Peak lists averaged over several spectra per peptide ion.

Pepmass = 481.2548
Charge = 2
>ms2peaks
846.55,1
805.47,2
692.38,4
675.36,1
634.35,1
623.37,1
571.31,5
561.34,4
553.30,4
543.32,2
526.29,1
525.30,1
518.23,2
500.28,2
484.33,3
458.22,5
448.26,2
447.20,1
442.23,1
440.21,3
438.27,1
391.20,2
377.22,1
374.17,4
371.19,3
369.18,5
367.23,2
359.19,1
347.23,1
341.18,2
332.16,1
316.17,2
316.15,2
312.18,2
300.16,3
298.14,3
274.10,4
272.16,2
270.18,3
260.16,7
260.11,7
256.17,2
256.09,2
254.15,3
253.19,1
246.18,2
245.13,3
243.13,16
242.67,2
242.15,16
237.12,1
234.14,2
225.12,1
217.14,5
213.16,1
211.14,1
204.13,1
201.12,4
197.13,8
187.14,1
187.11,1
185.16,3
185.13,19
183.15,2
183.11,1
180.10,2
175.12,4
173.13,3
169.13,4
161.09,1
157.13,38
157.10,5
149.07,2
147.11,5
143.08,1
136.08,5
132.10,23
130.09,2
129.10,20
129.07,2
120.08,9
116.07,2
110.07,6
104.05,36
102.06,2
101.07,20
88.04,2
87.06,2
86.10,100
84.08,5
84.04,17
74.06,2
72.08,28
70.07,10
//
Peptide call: ALADSLMQL
Probability: 99%
Formula: C41H72N10O14S; Explained intensity: 64%; Protein: Lactose operon repressor (lacI, P03023); Protein positions: 341-349; Organism: Escherichia coli; Order not fixed by the main ion series: A1-L2
Identified fragments:
86.10 immonium L/I
157.13 a2
104.05 immonium M
132.10 y1
101.07 immonium Q
185.13 b2
84.04 immonium Q-NH3
243.13 y2-NH3
242.15 y2-H2O
260.11 int MQ
260.16 y2
571.31 b6
458.22 b5
217.14 int LM-CO
201.12 int SL
274.10 int ADS
374.17 y3-NH3
553.30 b6-H2O
245.13 int LM
440.21 b5-H2O
371.19 b4
300.16 int LAD
173.13 int SL-CO
298.14 int DSL-H2O
256.09 int ADS-H2O
316.15 int DSL
543.32 a6
256.17 b3
88.04 immonium D
391.20 y3
332.16 int SLM
183.11 int SL-H2O
447.20 int DSLM

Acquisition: Sample from Escherichia coli. Spectra were acquired by HCD fragmentation.